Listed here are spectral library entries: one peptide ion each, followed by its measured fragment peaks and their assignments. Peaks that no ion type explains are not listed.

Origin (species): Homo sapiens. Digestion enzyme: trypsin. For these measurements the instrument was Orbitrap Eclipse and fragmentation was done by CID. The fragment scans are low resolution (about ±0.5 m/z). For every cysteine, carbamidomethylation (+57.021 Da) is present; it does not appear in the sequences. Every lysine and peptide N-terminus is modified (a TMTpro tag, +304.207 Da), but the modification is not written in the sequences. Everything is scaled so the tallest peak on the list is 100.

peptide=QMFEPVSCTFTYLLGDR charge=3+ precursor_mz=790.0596
	347.14 (29) y3
	460.27 (21) y4
	573.35 (18) y5
	736.41 (23) y6
	757.37 (36) b10-H2O^2
	764.97 (50) y13^2
	816.97 (22) b11^2
	837.42 (21) y7
	840.46 (63) b4
	841.43 (14) b4 M+1
	889.51 (86) b12-H2O^2
	898.42 (16) b12^2
	903.42 (55) y15^2
	955.10 (77) b13^2
	984.57 (17) y8
	1011.68 (100) b14^2
	1036.52 (20) b6
	1040.20 (29) b15^2
Match confidence: 99%

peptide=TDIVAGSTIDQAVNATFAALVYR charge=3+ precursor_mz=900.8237
	338.19 (20) y2
	437.28 (28) y3
	550.32 (42) y4
	551.34 (12) y4 M+1
	621.39 (28) y5
	692.46 (21) y6
	733.49 (17) b4
	738.90 (61) b12^2
	788.56 (31) b13^2
	804.49 (17) b5
	839.51 (27) y7
	881.13 (89) b15^2
	931.71 (23) b16^2
	940.57 (26) y8
	941.53 (15) y8 M+1
	996.26 (59) b17-H2O^2
	1011.65 (12) y9
	1040.76 (58) b18^2
	1067.12 (11) b19-H2O^2
	1076.33 (100) b19^2
	1125.61 (25) y10
	1126.74 (13) y10 M+1
	1132.86 (62) b20^2
	1182.36 (80) b21^2
	1224.69 (19) y11
	1225.65 (13) y11 M+1
Match confidence: 99%

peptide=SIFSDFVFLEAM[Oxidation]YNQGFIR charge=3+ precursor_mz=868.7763
	492.27 (47) y4
	620.39 (31) y5
	624.51 (46) a3 or b8^2
	680.99 (71) b9^2
	734.44 (44) y6
	745.51 (60) b10^2
	781.10 (69) b11^2
	854.61 (42) b12^2
	897.44 (60) y7
	898.53 (45) y7 M+1
	936.26 (33) b13^2
	1044.55 (35) y8
	1045.54 (28) y8 M+1
	1057.29 (86) b15^2
	1085.73 (100) b16^2
	1100.58 (91) b7
	1115.54 (43) y9
	1215.74 (59) b18^2
	1247.72 (42) b8
	1360.77 (30) b9
Match confidence: 99%